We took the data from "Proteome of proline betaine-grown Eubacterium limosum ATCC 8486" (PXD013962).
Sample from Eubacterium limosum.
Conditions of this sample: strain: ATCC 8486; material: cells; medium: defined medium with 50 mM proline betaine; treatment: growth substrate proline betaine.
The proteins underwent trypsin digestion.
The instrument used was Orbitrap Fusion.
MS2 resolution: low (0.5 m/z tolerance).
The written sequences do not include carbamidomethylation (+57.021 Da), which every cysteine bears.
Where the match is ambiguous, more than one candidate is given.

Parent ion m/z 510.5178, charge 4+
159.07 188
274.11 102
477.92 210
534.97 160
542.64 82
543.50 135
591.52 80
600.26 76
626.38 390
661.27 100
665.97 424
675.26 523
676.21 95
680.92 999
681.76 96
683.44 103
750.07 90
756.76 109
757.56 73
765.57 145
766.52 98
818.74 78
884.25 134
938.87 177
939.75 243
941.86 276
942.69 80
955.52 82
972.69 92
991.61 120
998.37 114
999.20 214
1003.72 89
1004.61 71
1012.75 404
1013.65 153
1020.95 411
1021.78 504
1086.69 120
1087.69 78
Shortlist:
1. FRPVASAILNLSPDHMDR, probability 60%
2. another sequence or form, probability 40%
Precursor neutral mass: 2038.042 Da
Fragment ions: 542.64 [y9 2+]; 626.38 [b12-H2O 2+]; 675.26 [b13-H2O 2+ or b13-NH3 2+]; 955.52 [b9]